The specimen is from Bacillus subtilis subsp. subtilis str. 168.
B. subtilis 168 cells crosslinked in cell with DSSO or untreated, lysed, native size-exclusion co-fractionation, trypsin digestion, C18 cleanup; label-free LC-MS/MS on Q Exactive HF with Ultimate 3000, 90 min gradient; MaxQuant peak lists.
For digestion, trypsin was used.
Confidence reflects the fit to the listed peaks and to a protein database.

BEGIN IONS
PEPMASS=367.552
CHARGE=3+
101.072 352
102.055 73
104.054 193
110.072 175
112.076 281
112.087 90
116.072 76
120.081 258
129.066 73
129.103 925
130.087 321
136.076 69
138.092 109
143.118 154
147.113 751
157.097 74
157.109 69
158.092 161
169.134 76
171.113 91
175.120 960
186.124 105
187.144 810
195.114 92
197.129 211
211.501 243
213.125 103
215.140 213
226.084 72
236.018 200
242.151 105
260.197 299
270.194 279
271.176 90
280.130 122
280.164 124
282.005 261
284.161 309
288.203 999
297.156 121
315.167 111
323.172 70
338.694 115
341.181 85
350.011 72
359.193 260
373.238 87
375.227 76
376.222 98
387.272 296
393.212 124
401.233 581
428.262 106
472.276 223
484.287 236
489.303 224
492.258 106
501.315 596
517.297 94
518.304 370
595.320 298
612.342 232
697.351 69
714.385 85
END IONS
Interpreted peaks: 175.12 y1 +R | 288.20 y2 +I | 387.27 y3 +V | 501.32 y4 +N | 359.19 b3 +KTE | 472.28 b4 +L | 714.39 b6 +QN | 157.11 y1-18 | 158.09 y1-17 | 270.19 y2-18 | 271.18 y2-17 | 484.29 y4-17 | 612.34 y5-17 | 213.13 b2-17 | 341.18 b3-18 | 697.35 b6-17 | 101.07 imm Q | 102.06 imm E | 112.09 imm R-17
Possible sequences: {"KTELQNVIR": "99%"}
Mods: none
Theoretical neutral mass: 1099.6350 Da
Protein match: SPbeta prophage-derived uncharacterized protein YonI (yonI, O31949)